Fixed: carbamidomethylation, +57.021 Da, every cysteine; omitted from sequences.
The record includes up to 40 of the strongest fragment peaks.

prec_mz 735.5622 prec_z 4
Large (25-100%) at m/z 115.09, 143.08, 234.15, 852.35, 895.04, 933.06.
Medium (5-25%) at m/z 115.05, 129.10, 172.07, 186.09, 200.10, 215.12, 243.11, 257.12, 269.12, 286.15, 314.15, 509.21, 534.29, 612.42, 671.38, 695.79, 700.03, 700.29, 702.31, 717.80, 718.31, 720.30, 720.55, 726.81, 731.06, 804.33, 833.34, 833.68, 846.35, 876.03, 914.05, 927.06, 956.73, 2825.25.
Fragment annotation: 115.05 internal GG; 115.09 a2; 129.10 y1-18; 143.08 b2; 172.07 internal GGG; 186.09 internal AGG; 200.10 b3; 234.15 y2; 243.11 internal AGGG; 257.12 b4; 286.15 a5; 314.15 b5; 534.29 y5; 717.80 y28^4; 731.06 prec-18^4; 804.33 y21^3; 833.34 y22^3; 833.68 y22^3 M+1; 852.35 y23^3; 876.03 y24^3; 895.04 y25^3; 914.05 y26^3; 933.06 y27^3; 956.73 y28^3
Ranked matches:
  AAGGGAGSSEDDAQSRRDEQDDDDKGDSK [90%]
Modified residues: none; Chemical formula: C110H175N39O56; Theoretical neutral mass: 2938.2045 Da; Precursor error: +5.2 ppm; Source protein: Golgi phosphoprotein 3 (GOLPH3, Q9H4A6); Position in protein: 28-56; Taxon: Homo sapiens; Stretches of unproven order: S9-D24, K25-D27, S28-K29

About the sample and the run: The sample derives from Homo sapiens. Sample details: material: cell line; clinical group: cervical cancer; strain: ME180C13. Enzymatic digestion was performed using trypsin. Precursors were fragmented using HCD.